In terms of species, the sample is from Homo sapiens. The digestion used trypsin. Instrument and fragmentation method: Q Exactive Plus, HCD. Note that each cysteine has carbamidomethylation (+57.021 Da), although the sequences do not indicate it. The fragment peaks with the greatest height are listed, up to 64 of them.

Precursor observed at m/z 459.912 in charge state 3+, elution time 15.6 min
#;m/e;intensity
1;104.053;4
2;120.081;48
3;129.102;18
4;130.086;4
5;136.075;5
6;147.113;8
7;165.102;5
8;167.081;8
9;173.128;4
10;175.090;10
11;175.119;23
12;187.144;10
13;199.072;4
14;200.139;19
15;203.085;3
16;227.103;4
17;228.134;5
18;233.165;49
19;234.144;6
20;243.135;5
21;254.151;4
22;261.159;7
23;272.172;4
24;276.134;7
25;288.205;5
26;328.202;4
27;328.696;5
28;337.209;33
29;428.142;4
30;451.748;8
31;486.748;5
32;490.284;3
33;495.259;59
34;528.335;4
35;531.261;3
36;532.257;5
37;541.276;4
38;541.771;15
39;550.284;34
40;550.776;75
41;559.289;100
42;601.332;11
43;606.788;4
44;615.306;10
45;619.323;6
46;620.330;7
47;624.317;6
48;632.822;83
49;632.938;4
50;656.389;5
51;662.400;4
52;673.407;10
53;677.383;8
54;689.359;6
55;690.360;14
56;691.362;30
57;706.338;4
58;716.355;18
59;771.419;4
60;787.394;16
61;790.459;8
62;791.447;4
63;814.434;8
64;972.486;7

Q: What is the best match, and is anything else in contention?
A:
#1 LFQSNDQTLRR, probability 99%

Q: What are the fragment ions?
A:
mz,ion
175.119,y1
673.407,y5
337.209,y5++
451.748,y7++
495.259,y8++
559.289,y9++
632.822,y10++
261.159,b2
656.389,y5-NH3
328.202,y5-H2O++
328.696,y5-NH3++
972.486,y8-NH3
486.748,y8-NH3++
550.284,y9-H2O++
550.776,y9-NH3++
233.165,a2
276.134,int(FQ)
120.081,imm F

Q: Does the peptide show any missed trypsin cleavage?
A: missed=1; after R10.

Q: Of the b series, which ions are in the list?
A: b2.

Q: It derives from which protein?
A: Coatomer subunit gamma-2 (COPG2, Q9UBF2), residues 76 to 86.